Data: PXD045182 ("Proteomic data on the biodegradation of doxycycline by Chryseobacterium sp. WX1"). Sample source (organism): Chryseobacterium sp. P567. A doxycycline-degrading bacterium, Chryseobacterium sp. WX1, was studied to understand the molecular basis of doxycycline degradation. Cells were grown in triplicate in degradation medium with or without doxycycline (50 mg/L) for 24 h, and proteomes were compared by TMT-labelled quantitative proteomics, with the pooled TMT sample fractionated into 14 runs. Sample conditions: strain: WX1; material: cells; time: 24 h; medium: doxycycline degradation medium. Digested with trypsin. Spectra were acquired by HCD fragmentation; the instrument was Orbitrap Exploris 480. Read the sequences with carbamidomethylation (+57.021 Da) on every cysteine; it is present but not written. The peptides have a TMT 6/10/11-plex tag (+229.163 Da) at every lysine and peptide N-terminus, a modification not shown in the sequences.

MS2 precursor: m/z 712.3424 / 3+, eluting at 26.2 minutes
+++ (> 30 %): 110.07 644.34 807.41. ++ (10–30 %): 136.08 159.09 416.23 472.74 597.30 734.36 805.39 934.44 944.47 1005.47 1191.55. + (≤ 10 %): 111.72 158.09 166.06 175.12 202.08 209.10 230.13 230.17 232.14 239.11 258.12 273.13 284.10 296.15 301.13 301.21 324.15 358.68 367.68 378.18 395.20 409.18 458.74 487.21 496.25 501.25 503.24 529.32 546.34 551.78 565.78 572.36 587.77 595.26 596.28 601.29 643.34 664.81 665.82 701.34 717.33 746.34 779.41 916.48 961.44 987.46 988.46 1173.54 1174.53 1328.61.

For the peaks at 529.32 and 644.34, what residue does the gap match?
The step is 115.02; aspartate (D) has residue mass 115.03 and matches it.

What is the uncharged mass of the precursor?
From (m/z − 1.00728) × 3 we get 2134.005 Da.

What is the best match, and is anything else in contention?
ADIDYHWAEAHTTYGR
Certainty: very high

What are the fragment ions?
110.07: imm. H, 136.08: imm. Y, 158.09: y_1-NH3, 159.09: imm. W, 175.12: y_1, 209.10: internal AH, 230.13: internal WA-CO, 230.17: whole tag, 232.14: y_2, 239.11: internal HT, 258.12: internal WA, 273.13: internal YH-CO, 296.15: internal HW-CO, 301.13: internal YH, 301.21: b_1, 324.15: internal HW, 358.68: y_6-H2O²⁺, 367.68: y_6²⁺, 378.18: y_3-NH3, 395.20: y_3, 409.18: internal AEAH, 416.23: b_2, 472.74: b_6²⁺, 487.21: internal YHW, 496.25: y_4, 503.24: y_9²⁺, 529.32: b_3, 565.78: b_7²⁺, 587.77: y_10-NH3²⁺, 596.28: y_10²⁺, 597.30: y_5, 601.29: b_8²⁺, 644.34: b_4, 664.81: y_11²⁺, 665.82: b_9²⁺, 701.34: b_10²⁺, 717.33: y_6-NH3, 734.36: y_6, 746.34: y_12²⁺, 779.41: a_5, 805.39: y_7, 807.41: b_5, 916.48: a_6, 934.44: y_8, 944.47: b_6, 987.46: y_9-H2O, 988.46: y_9-NH3, 1005.47: y_9, 1173.54: y_10-H2O, 1174.53: y_10-NH3, 1191.55: y_10, 1328.61: y_11